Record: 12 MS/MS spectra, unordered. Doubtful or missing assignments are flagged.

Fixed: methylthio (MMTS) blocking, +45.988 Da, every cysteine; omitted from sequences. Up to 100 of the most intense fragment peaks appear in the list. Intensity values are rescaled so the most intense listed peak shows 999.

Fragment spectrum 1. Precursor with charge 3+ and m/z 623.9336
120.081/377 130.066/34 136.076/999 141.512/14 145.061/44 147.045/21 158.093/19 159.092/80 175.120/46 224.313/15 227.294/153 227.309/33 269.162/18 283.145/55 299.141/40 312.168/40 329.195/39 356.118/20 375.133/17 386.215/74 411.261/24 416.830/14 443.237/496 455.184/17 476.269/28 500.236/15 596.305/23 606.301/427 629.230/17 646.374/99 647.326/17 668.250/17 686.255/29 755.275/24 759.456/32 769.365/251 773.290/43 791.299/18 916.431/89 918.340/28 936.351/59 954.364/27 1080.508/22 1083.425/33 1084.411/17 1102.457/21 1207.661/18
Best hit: SGN(deam)GGSWGSYFYYGGPGR
How sure: probable, 90%
Chemical formula: C85H108N22O27
Theoretical neutral mass: 1868.7754 Da
Explained intensity: 80%
Peak labels:
  175.120 y1
  329.195 y3
  386.215 y4
  443.237 y5
  606.301 y6
  769.365 y7
  916.431 y8
  145.061 b2
  791.299 b9
  954.364 b10
  158.093 y1-NH3
  312.168 y3-NH3
  356.118 b5-H2O
  629.230 b7-H2O
  686.255 b8-H2O
  773.290 b9-H2O
  936.351 b10-H2O
  1083.425 b11-H2O
  1084.411 b11-NH3
  120.081 imm F
  136.076 imm Y
  159.092 imm W

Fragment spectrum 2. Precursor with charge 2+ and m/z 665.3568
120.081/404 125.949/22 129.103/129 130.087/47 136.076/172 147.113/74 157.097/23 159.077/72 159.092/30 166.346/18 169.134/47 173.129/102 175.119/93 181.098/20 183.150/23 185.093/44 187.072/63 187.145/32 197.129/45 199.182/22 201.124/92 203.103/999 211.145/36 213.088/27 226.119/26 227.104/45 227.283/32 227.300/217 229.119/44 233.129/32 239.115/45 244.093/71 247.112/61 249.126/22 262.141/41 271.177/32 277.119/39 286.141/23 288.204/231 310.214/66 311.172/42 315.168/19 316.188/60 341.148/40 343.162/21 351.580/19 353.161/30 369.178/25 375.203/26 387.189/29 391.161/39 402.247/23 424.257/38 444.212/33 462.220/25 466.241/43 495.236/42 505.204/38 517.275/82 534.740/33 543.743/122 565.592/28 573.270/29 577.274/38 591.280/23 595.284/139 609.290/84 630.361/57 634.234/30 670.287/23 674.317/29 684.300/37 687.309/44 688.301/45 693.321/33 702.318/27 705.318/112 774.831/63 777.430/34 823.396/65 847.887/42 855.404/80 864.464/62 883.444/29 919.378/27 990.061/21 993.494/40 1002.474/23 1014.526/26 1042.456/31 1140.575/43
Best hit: TVNEFNPVIIPS
How sure: confident, 99%
Chemical formula: C61H96N14O19
Theoretical neutral mass: 1328.6976 Da
Explained intensity: 39%
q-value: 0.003
Peak labels:
  203.103 y2
  316.188 y3
  201.124 b2
  315.168 b3
  444.212 b4
  591.280 b5
  705.318 b6
  1014.526 b9
  185.093 y2-H2O
  573.270 b5-H2O
  687.309 b6-H2O
  688.301 b6-NH3
  173.129 a2
  310.214 PVI internal
  311.172 NPV internal
  343.162 VNE internal
  391.161 NEF internal
  424.257 NPVI internal
  505.204 NEFN internal
  120.081 imm F

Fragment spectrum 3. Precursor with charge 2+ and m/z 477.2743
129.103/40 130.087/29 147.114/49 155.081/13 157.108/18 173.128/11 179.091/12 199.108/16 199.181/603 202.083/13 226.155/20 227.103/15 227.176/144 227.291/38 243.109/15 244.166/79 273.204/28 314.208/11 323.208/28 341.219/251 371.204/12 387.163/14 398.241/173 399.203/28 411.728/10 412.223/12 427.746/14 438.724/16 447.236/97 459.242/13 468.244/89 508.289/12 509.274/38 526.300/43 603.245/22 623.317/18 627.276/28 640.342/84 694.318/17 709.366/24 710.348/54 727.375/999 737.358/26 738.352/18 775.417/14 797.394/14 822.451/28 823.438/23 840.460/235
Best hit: LLSNQGPPK
How sure: confident, 99%
Chemical formula: C42H72N12O13
Theoretical neutral mass: 952.5342 Da
Explained intensity: 84%
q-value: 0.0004
Peak labels:
  147.114 y1
  244.166 y2
  341.219 y3
  398.241 y4
  526.300 y5
  640.342 y6
  727.375 y7
  840.460 y8
  227.176 b2
  314.208 b3
  129.103 y1-H2O
  130.087 y1-NH3
  226.155 y2-H2O
  323.208 y3-H2O
  509.274 y5-NH3
  623.317 y6-NH3
  709.366 y7-H2O
  710.348 y7-NH3
  822.451 y8-H2O
  823.438 y8-NH3
  411.728 y8-H2O++
  412.223 y8-NH3++
  199.181 a2
  155.081 GP internal
  202.083 SN internal
  243.109 NQ internal
  387.163 SNQG internal

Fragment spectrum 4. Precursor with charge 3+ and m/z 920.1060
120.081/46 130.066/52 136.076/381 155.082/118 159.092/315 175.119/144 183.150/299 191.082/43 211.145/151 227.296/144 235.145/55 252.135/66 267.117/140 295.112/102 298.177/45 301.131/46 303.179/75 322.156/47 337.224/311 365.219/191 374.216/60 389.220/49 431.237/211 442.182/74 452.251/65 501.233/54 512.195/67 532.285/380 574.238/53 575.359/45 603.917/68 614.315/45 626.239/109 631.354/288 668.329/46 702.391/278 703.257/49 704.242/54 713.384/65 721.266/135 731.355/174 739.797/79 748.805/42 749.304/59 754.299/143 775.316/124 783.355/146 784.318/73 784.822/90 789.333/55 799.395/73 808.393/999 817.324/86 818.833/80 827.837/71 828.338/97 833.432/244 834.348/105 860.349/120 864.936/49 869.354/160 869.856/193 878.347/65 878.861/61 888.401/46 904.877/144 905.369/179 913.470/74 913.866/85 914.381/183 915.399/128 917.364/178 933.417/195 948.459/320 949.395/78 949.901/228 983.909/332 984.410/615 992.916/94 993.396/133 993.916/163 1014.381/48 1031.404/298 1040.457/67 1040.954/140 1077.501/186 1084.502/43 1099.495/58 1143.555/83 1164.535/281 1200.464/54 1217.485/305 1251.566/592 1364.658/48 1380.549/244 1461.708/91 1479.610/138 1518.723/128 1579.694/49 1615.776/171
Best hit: CAN(deam)GTNLLVPLPGPISSEDMAVTGAGAR
How sure: likely, 70%
Not ruled out: CANGTN(deam)LLVPLPGPISSEDMAVTGAGAR (unlikely, 15%)
Too few site-determining ions to place the modification firmly.
Peak labels for the leading candidate:
  175.119 y1
  303.179 y3
  374.216 y4
  431.237 y5
  532.285 y6
  631.354 y7
  702.391 y8
  833.432 y9
  948.459 y10
  1077.501 y11
  1164.535 y12
  1251.566 y13
  1364.658 y14
  1461.708 y15
  731.355 y15++
  1518.723 y16
  1615.776 y17
  808.393 y17++
  864.936 y18++
  721.266 b7
  834.348 b8
  933.417 b9
  1143.555 b11
  799.395 y17-H2O++
  703.257 b7-H2O
  704.242 b7-NH3
  817.324 b8-NH3
  252.135 PGP internal
  298.177 PIS internal
  365.219 PLPG internal
  452.251 PGPIS internal
  575.359 PLPGPI internal

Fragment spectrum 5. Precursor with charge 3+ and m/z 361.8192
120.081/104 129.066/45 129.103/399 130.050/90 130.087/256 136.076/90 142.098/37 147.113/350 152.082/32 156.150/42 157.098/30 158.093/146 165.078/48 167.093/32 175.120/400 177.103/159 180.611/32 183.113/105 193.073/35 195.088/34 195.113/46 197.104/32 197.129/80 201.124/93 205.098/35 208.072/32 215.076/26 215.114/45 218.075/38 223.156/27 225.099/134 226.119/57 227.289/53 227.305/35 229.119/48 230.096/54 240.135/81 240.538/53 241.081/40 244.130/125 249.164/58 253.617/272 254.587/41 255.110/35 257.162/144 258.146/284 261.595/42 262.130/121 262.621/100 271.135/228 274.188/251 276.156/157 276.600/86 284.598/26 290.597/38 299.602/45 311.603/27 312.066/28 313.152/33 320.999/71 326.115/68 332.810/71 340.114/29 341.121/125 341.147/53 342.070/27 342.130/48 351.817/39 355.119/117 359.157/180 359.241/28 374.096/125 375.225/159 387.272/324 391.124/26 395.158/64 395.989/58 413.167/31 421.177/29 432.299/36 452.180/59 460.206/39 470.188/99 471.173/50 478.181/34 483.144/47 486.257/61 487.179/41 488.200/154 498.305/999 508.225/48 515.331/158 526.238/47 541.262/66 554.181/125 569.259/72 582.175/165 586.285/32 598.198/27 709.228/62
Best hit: QHEFEVEK with a calcium ion in place of two protons (+37.947 Da) (unlocalised)
How sure: probable, 90%
Peak labels:
  147.113 y1
  276.156 y2
  375.225 y3
  290.597 b4++
  709.228 b5
  355.119 b5++
  129.103 y1-H2O
  130.087 y1-NH3
  258.146 y2-H2O
  486.257 y4-H2O
  120.081 imm F

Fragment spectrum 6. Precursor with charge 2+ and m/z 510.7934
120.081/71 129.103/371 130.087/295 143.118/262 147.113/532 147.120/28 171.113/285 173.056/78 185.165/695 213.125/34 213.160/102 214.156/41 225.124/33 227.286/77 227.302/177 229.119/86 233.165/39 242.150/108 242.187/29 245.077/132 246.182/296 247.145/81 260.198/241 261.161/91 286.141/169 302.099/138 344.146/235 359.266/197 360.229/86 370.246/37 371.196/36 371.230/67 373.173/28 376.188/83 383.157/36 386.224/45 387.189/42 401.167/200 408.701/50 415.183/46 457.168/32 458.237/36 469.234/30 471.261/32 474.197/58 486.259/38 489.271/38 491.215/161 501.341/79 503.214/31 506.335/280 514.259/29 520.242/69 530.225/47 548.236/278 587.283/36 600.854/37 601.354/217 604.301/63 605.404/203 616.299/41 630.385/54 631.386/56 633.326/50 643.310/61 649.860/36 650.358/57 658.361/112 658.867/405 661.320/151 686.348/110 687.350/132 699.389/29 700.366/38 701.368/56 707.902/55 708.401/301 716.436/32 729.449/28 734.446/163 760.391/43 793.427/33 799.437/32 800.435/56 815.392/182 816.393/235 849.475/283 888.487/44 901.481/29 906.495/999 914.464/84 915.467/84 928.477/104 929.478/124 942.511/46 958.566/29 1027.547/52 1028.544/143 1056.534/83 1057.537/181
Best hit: LGDEVFIVK via the M+1 peak
How sure: confident, 99%
Chemical formula: C48H78N10O14
Theoretical neutral mass: 1018.5699 Da
Explained intensity: 47%
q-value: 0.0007
Peak labels:
  147.113 y1
  246.182 y2
  359.266 y3
  506.335 y4
  605.404 y5
  734.446 y6
  849.475 y7
  906.495 y8
  171.113 b2
  286.141 b3
  415.183 b4
  661.320 b6
  129.103 y1-H2O
  130.087 y1-NH3
  716.436 y6-H2O
  888.487 y8-H2O
  643.310 b6-H2O
  143.118 a2
  387.189 a4
  633.326 a6
  302.099 GDE internal
  344.146 DEV internal
  360.229 VFI internal
  376.188 EVF internal
  401.167 GDEV internal
  489.271 EVFI internal
  491.215 DEVF internal
  120.081 imm F

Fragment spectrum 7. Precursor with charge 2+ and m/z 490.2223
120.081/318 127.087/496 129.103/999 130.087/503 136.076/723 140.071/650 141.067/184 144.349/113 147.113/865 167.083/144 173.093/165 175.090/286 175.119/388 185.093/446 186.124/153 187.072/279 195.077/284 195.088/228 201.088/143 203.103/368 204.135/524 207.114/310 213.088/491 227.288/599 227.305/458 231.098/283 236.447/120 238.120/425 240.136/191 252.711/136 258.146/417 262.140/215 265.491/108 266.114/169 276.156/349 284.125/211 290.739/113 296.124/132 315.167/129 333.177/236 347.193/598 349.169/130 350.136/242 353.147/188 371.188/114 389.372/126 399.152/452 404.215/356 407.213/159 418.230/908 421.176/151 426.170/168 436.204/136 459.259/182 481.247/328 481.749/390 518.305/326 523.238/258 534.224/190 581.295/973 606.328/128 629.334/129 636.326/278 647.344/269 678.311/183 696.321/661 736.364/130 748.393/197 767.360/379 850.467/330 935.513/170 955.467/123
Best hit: (pyro)-ETADYAAEK
How sure: likely, 75%
Peak labels:
  147.113 y1
  276.156 y2
  347.193 y3
  418.230 y4
  581.295 y5
  696.321 y6
  767.360 y7
  213.088 b2
  284.125 b3
  399.152 b4
  129.103 y1-H2O
  130.087 y1-NH3
  258.146 y2-H2O
  678.311 y6-H2O
  195.077 b2-H2O
  266.114 b3-H2O
  185.093 a2
  350.136 ADY internal
  421.176 ADYA internal
  136.076 imm Y

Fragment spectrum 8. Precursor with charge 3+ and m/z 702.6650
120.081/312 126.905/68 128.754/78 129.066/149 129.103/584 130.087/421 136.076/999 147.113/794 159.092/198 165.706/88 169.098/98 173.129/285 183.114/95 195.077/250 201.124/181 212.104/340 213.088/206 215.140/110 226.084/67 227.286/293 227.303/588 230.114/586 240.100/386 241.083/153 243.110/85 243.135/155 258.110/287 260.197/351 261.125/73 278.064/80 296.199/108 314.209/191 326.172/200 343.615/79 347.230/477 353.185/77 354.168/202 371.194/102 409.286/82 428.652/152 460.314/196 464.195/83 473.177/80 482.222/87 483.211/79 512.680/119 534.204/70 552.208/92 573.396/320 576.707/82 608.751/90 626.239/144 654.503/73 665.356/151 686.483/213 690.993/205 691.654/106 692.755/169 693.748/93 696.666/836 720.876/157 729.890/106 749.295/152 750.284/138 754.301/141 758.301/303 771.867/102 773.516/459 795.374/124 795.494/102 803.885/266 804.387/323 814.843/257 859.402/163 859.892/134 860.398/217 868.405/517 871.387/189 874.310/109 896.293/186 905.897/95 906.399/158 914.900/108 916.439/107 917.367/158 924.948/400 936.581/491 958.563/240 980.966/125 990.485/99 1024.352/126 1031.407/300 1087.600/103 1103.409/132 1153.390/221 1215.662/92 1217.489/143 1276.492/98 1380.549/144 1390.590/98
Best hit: QEIECQNQEYSLLLSIK + a sodium ion in place of a proton (+21.982 Da) (site open)
How sure: probable, 90%
Peak labels:
  147.113 y1
  260.197 y2
  347.230 y3
  460.314 y4
  573.396 y5
  686.483 y6
  773.516 y7
  936.581 y8
  1087.600 y9
  1215.662 y10
  665.356 y11++
  803.885 y13++
  868.405 y14++
  924.948 y15++
  258.110 b2
  371.194 b3
  129.103 y1-H2O
  130.087 y1-NH3
  720.876 y12-NH3++
  795.374 y13-NH3++
  859.402 y14-H2O++
  859.892 y14-NH3++
  916.439 y15-NH3++
  980.966 y16-NH3++
  240.100 b2-H2O
  241.083 b2-NH3
  353.185 b3-H2O
  354.168 b3-NH3
  482.222 b4-H2O
  483.211 b4-NH3
  874.310 b7-NH3
  1153.390 b9-NH3
  230.114 a2
  696.666 parent-H2O+++
  173.129 SL-CO internal
  183.114 SL-H2O internal
  201.124 SL internal
  215.140 EI-CO internal
  243.110 QN internal
  243.135 EI internal
  278.064 CQ internal
  296.199 SLL-H2O internal
  314.209 SLL internal
  136.076 imm Y
  804.387 y13++ isotope
  860.398 y14-NH3++ isotope

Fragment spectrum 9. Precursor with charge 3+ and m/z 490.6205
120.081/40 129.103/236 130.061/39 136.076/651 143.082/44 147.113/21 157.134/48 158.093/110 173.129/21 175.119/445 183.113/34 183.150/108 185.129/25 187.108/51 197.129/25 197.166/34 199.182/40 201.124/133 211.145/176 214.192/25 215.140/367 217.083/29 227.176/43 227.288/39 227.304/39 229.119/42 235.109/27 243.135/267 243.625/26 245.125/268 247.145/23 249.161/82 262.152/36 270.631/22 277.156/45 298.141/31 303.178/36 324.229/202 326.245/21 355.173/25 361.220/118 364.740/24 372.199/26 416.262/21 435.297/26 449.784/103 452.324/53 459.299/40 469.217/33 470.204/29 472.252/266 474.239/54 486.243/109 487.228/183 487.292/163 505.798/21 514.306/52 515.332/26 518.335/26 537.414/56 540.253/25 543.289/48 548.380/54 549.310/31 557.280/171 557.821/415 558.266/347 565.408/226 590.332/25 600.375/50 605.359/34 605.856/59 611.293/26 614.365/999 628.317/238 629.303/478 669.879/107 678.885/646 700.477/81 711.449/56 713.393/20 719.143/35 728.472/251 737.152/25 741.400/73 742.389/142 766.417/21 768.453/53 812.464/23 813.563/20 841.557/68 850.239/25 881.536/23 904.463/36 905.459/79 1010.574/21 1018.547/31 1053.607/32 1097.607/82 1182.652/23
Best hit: KLPLIYLAAN(-nh3)SGAR
How sure: likely, 70%
Peak labels:
  175.119 y1
  303.178 y3
  487.228 y5
  558.266 y6
  629.303 y7
  742.389 y8
  905.459 y9
  452.324 b4
  565.408 b5
  728.472 b6
  364.740 b6++
  841.557 b7
  158.093 y1-NH3
  372.199 y4-H2O
  469.217 y5-H2O
  470.204 y5-NH3
  235.109 y5-H2O++
  540.253 y6-H2O
  270.631 y6-H2O++
  611.293 y7-H2O
  435.297 b4-NH3
  548.380 b5-NH3
  711.449 b6-NH3
  214.192 a2
  537.414 a5
  700.477 a6
  813.563 a7
  324.229 LPL internal
  487.292 PLIY internal
  600.375 PLIYL internal
  136.076 imm Y

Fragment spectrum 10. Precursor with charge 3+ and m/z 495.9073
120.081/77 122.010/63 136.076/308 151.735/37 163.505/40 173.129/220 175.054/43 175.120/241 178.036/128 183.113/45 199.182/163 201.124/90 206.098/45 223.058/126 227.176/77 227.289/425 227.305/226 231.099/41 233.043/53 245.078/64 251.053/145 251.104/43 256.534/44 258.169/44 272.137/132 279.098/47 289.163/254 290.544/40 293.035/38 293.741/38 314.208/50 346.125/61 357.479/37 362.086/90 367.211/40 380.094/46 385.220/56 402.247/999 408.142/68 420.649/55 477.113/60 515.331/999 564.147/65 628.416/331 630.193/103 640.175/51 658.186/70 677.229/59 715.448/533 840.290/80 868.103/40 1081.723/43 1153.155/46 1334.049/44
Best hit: CTEDYLSLILNR
How sure: confident, 99%
Chemical formula: C63H104N16O21S2
Theoretical neutral mass: 1484.7003 Da
Explained intensity: 78%
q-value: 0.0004
Peak labels:
  175.120 y1
  289.163 y2
  402.247 y3
  515.331 y4
  258.169 y4++
  628.416 y5
  715.448 y6
  251.053 b2
  380.094 b3
  658.186 b5
  272.137 y2-NH3
  385.220 y3-NH3
  233.043 b2-H2O
  362.086 b3-H2O
  477.113 b4-H2O
  640.175 b5-H2O
  840.290 b7-H2O
  122.010 a1
  223.058 a2
  630.193 a5
  173.129 LS-CO internal
  183.113 LS-H2O internal
  199.182 LI-CO internal
  201.124 LS internal
  227.176 LI internal
  231.099 TE internal
  245.078 ED internal
  251.104 DY-CO internal
  279.098 DY internal
  314.208 LSL internal
  346.125 TED internal
  408.142 EDY internal
  136.076 imm Y

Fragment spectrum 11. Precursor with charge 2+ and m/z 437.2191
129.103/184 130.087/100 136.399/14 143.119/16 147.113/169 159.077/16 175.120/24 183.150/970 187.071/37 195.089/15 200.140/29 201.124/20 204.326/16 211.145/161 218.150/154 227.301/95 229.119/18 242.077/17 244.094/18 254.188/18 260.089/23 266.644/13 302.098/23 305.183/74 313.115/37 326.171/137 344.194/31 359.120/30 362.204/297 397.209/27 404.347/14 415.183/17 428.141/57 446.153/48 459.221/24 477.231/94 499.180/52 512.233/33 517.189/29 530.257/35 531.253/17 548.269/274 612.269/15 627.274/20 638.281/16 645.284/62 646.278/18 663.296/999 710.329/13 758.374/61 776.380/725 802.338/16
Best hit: PLDADGSAK
How sure: confident, 99%
Chemical formula: C36H60N10O15
Theoretical neutral mass: 872.4240 Da
Explained intensity: 90%
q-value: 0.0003
Peak labels:
  147.113 y1
  218.150 y2
  305.183 y3
  362.204 y4
  477.231 y5
  548.269 y6
  663.296 y7
  776.380 y8
  211.145 b2
  326.171 b3
  397.209 b4
  512.233 b5
  129.103 y1-H2O
  130.087 y1-NH3
  200.140 y2-H2O
  201.124 y2-NH3
  344.194 y4-H2O
  459.221 y5-H2O
  530.257 y6-H2O
  645.284 y7-H2O
  758.374 y8-H2O
  638.281 b7-H2O
  183.150 a2
  159.077 SA internal
  187.071 DA internal
  229.119 LD internal
  242.077 DGS-H2O internal
  244.094 ADG internal
  260.089 DGS internal
  302.098 DAD internal
  359.120 DADG internal
  415.183 LDAD internal

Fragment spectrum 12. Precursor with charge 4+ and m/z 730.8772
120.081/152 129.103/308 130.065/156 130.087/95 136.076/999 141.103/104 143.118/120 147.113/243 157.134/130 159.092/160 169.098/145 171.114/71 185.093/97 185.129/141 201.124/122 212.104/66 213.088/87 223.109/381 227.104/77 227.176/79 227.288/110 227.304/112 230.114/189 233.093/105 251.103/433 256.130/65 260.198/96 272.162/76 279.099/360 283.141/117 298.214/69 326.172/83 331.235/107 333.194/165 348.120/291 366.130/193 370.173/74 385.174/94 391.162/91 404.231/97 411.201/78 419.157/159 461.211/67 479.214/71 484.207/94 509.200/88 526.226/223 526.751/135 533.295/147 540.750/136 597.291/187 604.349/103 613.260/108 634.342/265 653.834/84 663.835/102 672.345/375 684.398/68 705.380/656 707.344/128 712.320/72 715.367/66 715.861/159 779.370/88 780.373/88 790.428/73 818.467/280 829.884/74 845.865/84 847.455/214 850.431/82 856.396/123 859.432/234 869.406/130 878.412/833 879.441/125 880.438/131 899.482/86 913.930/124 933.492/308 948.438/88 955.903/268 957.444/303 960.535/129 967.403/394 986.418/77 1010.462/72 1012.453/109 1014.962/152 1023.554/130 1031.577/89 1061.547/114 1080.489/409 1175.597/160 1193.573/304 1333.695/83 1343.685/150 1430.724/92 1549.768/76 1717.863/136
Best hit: SYVEKPNCIILAISPANQDIATSDAIK
How sure: probable, 90%
Chemical formula: C127H210N32O42S2
Theoretical neutral mass: 2919.4722 Da
Explained intensity: 54%
Peak labels:
  147.113 y1
  260.198 y2
  331.235 y3
  533.295 y5
  634.342 y6
  705.380 y7
  818.467 y8
  933.492 y9
  1061.547 y10
  1175.597 y11
  1343.685 y13
  672.345 y13++
  1430.724 y14
  715.861 y14++
  251.103 b2
  479.214 b4
  967.403 b8
  484.207 b8++
  1080.489 b9
  540.750 b9++
  1193.573 b10
  597.291 b10++
  653.834 b11++
  129.103 y1-H2O
  130.087 y1-NH3
  663.835 y13-NH3++
  707.344 y14-NH3++
  233.093 b2-H2O
  223.109 a2
  141.103 PA-CO internal
  157.134 LA-CO internal
  169.098 PA internal
  185.093 SP internal
  185.129 LA internal
  201.124 IS internal
  212.104 PN internal
  227.176 II internal
  256.130 SPA internal
  272.162 AIS internal
  283.141 PAN internal
  298.214 ILA internal
  370.173 SPAN internal
  411.201 PANQ internal
  526.226 PANQD internal
  136.076 imm Y

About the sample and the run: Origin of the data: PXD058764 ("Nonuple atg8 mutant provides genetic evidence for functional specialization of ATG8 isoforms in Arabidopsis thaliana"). The sample material stems from Arabidopsis thaliana. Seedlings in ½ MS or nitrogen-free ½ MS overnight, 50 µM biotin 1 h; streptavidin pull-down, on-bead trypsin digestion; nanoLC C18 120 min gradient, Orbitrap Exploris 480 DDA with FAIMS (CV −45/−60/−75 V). The sample: strain: Col-0; material: seedlings, 7-day-old; extract: streptavidin pull-down of biotinylated proteins, on-bead trypsin digest. Enzyme: trypsin. Which instrument and fragmentation? Orbitrap Exploris 480 and HCD.